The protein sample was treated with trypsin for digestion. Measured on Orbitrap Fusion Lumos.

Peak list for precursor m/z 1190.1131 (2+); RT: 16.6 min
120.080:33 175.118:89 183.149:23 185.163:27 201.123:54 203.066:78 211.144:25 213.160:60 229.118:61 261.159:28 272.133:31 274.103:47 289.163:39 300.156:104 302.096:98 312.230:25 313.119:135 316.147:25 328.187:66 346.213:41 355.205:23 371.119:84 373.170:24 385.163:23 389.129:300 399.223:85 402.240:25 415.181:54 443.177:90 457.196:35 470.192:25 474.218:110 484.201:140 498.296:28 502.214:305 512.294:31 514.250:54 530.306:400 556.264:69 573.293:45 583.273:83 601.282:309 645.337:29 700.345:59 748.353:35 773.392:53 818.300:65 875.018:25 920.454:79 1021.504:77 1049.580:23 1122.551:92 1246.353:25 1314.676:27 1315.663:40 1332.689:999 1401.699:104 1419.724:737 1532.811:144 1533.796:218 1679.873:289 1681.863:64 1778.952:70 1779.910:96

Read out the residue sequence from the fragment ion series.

Neutral precursor mass: 2378.212 Da, from m/z 1190.1131 at charge 2+.

Reading the y ions from the C-terminus, with water plus a proton (19.018) as the start:
y1 175.118: +156.100 = R
y2 289.163: +114.045 = N
y3 402.240: +113.077 = L/I
y4 530.306: +128.066 = Q
y5 645.337: +115.031 = D
y6 773.392: +128.055 = Q
y7 920.454: +147.062 = F
y8 1021.504: +101.050 = T
y9 1122.551: +101.047 = T
y11 1332.689: +210.138 = a gap, perhaps L/I + P
y12 1419.724: +87.035 = S
y13 1532.811: +113.087 = L/I
y14 1679.873: +147.062 = F
y15 1778.952: +99.079 = V
Remaining mass between the last y ion and MH+: 600.27 = a stretch of undetermined residues

Beginning at a proton (1.007), read the b ions from the N-terminus:
b2 203.066: +202.059 = a gap, perhaps A + M, or D + S
b3 274.103: +71.037 = A
b4 389.129: +115.026 = D
b5 502.214: +113.085 = L/I
b6 601.282: +99.068 = V
b7 700.345: +99.063 = V

So far the sequence reads [202.059]ADLVVFLS[210.138]TTFQDQLNR, with masses in place of the unread parts. Any L could be I.

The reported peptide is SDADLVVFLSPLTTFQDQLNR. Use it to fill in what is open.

- SD: calculated 202.059, observed 202.059
- PL: calculated 210.137, observed 210.138
Peptide mass: 2378.212 Da (calculated).

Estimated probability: 99%
Peak identities: {"y11": 1332.689, "y12": 1419.724, "y4": 530.306, "b6": 601.282, "b5": 502.214, "b4": 389.129, "y14": 1679.873, "y13": 1532.811, "b5-H2O": 484.201, "a5": 474.218, "ADL internal": 300.156, "y12-H2O": 1401.699, "DAD internal": 302.096, "y9": 1122.551, "y1": 175.118, "ADLV internal": 399.223, "b4-H2O": 371.119, "b6-H2O": 583.273, "y7": 920.454, "b2": 203.066, "y8": 1021.504, "y15": 1778.952, "DLV internal": 328.187, "DL internal": 229.118, "LV internal": 213.160, "b7": 700.345, "DADL internal": 415.181, "LS internal": 201.123, "y6": 773.392, "b3": 274.103, "VVF internal": 346.213, "y11-NH3": 1315.663, "y2": 289.163, "immonium F": 120.080, "y2-NH3": 272.133, "y4-H2O": 512.294, "y5": 645.337, "FL internal": 261.159, "y11-H2O": 1314.676, "LV-CO internal": 185.163, "LVV internal": 312.230, "PL internal": 211.144, "y3": 402.240, "PL-CO internal": 183.149}